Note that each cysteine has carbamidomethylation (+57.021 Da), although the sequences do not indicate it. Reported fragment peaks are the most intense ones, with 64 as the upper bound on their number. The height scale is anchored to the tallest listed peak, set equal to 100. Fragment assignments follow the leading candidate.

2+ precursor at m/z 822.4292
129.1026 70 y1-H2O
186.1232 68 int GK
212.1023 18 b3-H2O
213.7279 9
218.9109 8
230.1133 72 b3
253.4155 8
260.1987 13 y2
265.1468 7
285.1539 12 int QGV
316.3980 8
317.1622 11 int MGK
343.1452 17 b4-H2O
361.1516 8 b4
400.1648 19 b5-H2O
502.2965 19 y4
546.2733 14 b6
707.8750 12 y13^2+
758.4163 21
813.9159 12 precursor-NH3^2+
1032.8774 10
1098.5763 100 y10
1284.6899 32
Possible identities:
* GATMGKPTNQGVNQLK (90%)
Elemental formula: C68H118N22O23S
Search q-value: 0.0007
Observed mass: 1642.844 Da
Residues the ladder does not order: G1-T3, G5-K6, P7-V12, N13-Q14, L15-K16

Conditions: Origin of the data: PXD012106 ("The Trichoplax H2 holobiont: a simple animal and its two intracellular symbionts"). Taxonomy: Trichoplax sp. H2. Experimental condition: material: whole animals. The sample was digested using trypsin. The instrument was Q Exactive, and the fragmentation method was HCD.